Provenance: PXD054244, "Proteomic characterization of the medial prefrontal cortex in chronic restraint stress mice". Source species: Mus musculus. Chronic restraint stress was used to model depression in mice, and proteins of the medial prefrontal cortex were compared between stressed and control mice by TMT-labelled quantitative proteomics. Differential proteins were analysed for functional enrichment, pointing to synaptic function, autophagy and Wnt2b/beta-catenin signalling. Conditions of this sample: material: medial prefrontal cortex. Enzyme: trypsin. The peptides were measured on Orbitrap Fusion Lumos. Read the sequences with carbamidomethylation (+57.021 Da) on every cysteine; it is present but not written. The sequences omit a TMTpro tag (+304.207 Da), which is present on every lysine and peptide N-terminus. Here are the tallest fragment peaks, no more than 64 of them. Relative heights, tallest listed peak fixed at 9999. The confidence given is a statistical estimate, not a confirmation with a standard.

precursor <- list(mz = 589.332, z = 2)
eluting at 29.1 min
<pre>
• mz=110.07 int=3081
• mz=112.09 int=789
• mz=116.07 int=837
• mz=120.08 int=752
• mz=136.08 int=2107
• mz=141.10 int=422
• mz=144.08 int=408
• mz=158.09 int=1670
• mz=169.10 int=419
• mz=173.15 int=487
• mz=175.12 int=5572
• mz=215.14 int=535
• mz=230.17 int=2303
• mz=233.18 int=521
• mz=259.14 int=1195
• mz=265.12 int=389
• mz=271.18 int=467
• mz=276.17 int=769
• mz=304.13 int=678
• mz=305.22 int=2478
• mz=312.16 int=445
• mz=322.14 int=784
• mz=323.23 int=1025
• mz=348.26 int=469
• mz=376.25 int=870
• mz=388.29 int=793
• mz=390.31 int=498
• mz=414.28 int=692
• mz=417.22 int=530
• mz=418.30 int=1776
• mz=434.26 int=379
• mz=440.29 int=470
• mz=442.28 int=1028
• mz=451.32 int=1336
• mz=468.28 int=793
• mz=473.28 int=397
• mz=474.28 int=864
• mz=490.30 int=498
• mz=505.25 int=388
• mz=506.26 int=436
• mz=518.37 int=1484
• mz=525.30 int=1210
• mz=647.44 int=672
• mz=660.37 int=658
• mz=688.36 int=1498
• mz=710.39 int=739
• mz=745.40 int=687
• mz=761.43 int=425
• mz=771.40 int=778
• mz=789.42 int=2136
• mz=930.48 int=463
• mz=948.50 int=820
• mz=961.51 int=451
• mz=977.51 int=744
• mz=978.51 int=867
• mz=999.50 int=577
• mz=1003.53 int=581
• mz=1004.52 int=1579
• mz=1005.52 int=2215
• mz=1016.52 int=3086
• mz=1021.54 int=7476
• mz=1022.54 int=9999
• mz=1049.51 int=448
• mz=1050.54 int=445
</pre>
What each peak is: 112.09 [Imm-R-NH3]; 136.08 [Imm-Y]; 158.09 [y1-NH3]; 175.12 [y1]; 259.14 [y2-NH3]; 276.17 [y2]; 304.13 [internal GYT-H2O]; 305.22 [tag ion]; 322.14 [internal GYT]; 440.29 [a1]; 468.28 [b1]; 473.28 [y4-NH3]; 490.30 [y4]; 525.30 [b2]; 660.37 [a3]; 688.36 [b3]; 710.39 [y6]; 771.40 [b4-H2O]; 789.42 [b4]; 1003.53 [b6]
Interpretation: YGYTITR - 98%
Mods: only the fixed ones; Calculated mass: 1176.6464 Da; Explained intensity: 32%; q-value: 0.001; Precursor neutral mass: 1176.649 Da